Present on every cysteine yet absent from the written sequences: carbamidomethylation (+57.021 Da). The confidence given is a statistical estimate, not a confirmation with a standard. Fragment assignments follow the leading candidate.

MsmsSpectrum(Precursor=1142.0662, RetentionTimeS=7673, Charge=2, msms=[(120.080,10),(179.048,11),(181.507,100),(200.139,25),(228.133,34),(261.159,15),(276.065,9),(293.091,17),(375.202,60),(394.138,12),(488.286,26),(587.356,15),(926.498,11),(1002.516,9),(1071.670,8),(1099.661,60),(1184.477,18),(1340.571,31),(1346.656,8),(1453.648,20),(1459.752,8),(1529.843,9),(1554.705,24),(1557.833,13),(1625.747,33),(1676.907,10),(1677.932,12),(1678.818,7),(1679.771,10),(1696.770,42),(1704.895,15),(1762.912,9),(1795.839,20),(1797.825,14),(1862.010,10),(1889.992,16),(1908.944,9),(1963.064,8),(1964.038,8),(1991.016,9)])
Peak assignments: imm F = 120.080, y1 = 179.048, a2 = 200.139, b2 = 228.133, IF internal = 261.159, y2-NH3 = 276.065, y2 = 293.091, b3 = 375.202, y3 = 394.138, b4 = 488.286, b5 = 587.356, a10 = 1071.670, b10 = 1099.661, y10 = 1184.477, y11 = 1340.571, y12 = 1453.648, a14 = 1529.843, y13 = 1554.705, b14 = 1557.833, y14 = 1625.747, a15 = 1676.907, y15-NH3 = 1679.771, y15 = 1696.770, b15 = 1704.895, y16 = 1795.839, b17 = 1889.992, y17 = 1908.944, b18 = 1991.016
Suggested sequence: NIFLVAATLRPETMFGQTNC (very high, 99%)
Mods: only the fixed ones | Elemental formula: C100H159N27O30S2 | Precursor mass error: -0.4 ppm | Matched intensity: 74% | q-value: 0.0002 | Species: Homo sapiens | Cleavage: one end was not made by the enzyme | Residues the ladder does not order: N1-I2, P11-M14, G16-Q17

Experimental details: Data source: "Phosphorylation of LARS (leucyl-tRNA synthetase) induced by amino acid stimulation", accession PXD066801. Sample from Homo sapiens. Experimental condition: strain: HEK293T; material: cells; genotype: overexpression of FLAG-tagged LARS; extract: anti-FLAG affinity purification, in-gel digest of LARS band. Proteins were cut into peptides with trypsin. Instrument | Orbitrap Eclipse.